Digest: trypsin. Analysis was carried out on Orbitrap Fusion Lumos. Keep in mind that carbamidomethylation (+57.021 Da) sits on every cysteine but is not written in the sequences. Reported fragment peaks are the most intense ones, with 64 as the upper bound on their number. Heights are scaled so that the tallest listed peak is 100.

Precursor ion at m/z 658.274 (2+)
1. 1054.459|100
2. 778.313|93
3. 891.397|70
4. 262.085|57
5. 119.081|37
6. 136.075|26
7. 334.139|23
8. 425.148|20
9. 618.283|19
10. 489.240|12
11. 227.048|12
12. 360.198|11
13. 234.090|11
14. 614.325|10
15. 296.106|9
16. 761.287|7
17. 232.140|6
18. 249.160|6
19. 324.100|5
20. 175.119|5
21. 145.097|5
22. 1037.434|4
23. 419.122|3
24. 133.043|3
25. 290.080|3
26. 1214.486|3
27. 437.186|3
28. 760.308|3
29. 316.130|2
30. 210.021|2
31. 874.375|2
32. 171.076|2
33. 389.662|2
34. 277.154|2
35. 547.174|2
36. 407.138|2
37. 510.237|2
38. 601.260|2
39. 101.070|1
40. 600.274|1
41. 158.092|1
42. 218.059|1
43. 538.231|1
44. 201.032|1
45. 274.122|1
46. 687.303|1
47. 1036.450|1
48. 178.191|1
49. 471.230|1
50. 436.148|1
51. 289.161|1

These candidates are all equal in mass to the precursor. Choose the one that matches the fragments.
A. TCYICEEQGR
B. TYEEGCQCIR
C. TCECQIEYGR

Option A.

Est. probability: 99%
Fragment assignments: {"1054.459": "y8", "778.313": "y6", "891.397": "y7", "262.085": "b2", "136.075": "Y immonium", "425.148": "b3", "618.283": "y5", "489.240": "y4", "360.198": "y3", "234.090": "a2", "296.106": "CY-28 internal", "761.287": "y6-17", "232.140": "y2", "249.160": "YI-28 internal", "324.100": "CY internal", "175.119": "y1", "1037.434": "y8-17", "419.122": "CEE internal", "133.043": "C(cam) immonium", "290.080": "CE internal", "1214.486": "y9", "437.186": "CYI internal", "760.308": "y6-18", "874.375": "y7-17", "389.662": "y6^2+", "277.154": "YI internal", "407.138": "b3-18", "510.237": "a4", "601.260": "y5-17", "101.070": "Q immonium", "600.274": "y5-18", "158.092": "y1-17", "538.231": "b4", "274.122": "IC internal", "1036.450": "y8-18", "471.230": "y4-18"}